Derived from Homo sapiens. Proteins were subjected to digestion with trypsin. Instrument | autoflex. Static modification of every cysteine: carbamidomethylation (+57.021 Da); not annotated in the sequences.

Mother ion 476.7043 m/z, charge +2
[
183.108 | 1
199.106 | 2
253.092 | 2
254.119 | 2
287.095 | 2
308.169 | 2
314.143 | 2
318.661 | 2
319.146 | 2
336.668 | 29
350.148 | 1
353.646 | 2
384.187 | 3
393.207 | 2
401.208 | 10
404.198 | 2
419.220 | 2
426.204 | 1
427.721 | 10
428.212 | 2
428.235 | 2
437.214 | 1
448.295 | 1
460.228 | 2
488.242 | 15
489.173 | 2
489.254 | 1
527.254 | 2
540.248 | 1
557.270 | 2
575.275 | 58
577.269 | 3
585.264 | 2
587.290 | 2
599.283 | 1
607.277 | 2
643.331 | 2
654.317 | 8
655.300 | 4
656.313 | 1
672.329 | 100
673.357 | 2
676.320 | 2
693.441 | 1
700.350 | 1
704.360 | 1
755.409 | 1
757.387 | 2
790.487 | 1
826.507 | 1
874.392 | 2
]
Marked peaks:
401.208 y3
488.242 y4
575.275 y5
672.329 y6
336.668 y6++
393.207 y7++
384.187 y3-NH3
557.270 y5-H2O
654.317 y6-H2O
655.300 y6-NH3
183.108 b2-H3PO4
253.092 a2
350.148 a3
427.721 precursor-H3PO4++
Plausible peptides:
  S[Phospho]LPSSPER - 99%
Modified residues: phosphorylation on S1 | Chemical formula: C36H62N11O17P | Bonds covered: 5 of 7 | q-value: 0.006 | Species: Homo sapiens